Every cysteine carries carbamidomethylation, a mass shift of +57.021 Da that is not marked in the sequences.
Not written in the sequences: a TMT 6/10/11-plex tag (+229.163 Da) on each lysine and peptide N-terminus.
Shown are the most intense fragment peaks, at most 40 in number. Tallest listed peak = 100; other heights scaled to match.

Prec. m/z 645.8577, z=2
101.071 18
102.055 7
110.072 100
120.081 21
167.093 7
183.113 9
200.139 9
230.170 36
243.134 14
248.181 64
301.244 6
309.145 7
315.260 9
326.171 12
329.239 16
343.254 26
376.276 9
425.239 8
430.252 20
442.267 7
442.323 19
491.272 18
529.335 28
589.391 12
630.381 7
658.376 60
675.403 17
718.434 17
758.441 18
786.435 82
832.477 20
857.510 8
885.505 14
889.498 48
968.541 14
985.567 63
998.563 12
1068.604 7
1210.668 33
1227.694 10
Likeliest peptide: VIFENGHFV (near certain)
PTMs: only the fixed ones | Chemical formula: C59[13C]4H92N13[15N]O15 | Calculated monoisotopic mass: 1289.6971 Da | Measured neutral mass: 1289.701 Da | Residues the ladder does not order: H7-V9
Peaks accounted for:
imm. H 110.072
b6 889.498
tag ion 230.170
imm. F 120.081
b5 832.477
b2 442.323
b4 718.434
b1 329.239
b3 589.391
imm. E 102.055
a1 301.244

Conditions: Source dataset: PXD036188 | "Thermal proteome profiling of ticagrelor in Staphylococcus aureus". The sample derives from Staphylococcus aureus. The sample: tmt mix: ticagrelor doses and temperatures (2D thermal proteome profiling). Enzymatic digestion was performed using trypsin. Which instrument? Q Exactive.